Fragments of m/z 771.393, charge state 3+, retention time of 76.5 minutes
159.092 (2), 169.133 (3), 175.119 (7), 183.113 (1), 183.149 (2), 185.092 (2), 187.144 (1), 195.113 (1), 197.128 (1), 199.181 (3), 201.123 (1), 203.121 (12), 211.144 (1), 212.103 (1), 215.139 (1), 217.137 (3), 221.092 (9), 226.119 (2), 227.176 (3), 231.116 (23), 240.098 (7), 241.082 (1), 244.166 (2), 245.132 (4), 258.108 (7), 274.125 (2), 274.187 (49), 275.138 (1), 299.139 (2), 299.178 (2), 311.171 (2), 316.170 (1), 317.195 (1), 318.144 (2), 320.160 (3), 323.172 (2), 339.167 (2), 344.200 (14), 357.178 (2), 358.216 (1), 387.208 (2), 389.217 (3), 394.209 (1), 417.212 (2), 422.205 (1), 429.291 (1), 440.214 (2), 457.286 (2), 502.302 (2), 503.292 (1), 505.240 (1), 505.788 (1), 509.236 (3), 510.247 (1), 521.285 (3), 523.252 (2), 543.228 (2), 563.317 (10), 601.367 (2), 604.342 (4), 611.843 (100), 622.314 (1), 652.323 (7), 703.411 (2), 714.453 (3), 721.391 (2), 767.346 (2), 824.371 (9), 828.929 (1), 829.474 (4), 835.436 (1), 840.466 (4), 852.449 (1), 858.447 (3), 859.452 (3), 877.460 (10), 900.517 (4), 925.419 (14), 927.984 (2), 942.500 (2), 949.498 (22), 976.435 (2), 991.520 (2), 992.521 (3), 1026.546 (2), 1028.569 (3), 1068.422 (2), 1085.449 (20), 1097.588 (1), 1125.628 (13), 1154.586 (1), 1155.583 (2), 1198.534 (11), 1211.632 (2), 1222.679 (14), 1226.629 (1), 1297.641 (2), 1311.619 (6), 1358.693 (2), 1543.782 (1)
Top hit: EQVTTPLGQFNAWHVTGTAVR [strong]
Molecular formula: C103H158N30O31
Bonds covered: 16 of 20
Protein: DUF3108 domain-containing protein (MXAN_2637, Q1D917)
Residues: 219-239
Organism: Myxococcus xanthus
Order not shown by the fragments: E1-Q2, G8-Q9, G17-A19
Ions assigned: 175.119 y_1 | 274.187 y_2 | 503.292 y_5 | 604.342 y_6 | 703.411 y_7 | 840.466 y_8 | 1026.546 y_9 | 1097.588 y_10 | 1211.632 y_11 | 1358.693 y_12 | 1543.782 y_14 | 828.929 y_15^2+ | 877.460 y_16^2+ | 927.984 y_17^2+ | 258.108 b_2 | 357.178 b_3 | 240.098 b_2-H2O | 241.082 b_2-NH3 | 339.167 b_3-H2O | 440.214 b_4-H2O | 159.092 Imm-W
Likely co-fragmented peptide: VMLLC[Carbamidomethyl]TGDMGFAAR/2 at m/z 771.37, with 231.116 b_2 | 317.195 y_3 | 344.200 b_3 | 457.286 b_4 | 521.285 y_5 | 652.323 y_6 | 767.346 y_7 | 824.371 y_8 | 925.419 y_9 | 1085.449 y_10 | 1198.534 y_11 | 1311.619 y_12

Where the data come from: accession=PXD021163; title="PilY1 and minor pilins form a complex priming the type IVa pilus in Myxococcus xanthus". The sample analysed here came from Myxococcus xanthus DK 1622. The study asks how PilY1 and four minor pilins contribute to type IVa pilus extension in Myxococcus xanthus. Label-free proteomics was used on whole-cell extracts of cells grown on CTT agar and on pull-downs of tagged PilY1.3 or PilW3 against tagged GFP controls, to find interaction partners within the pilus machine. Sample conditions: strain: DK1622 derivative. Digest: trypsin. The mass spectrometer was Q Exactive.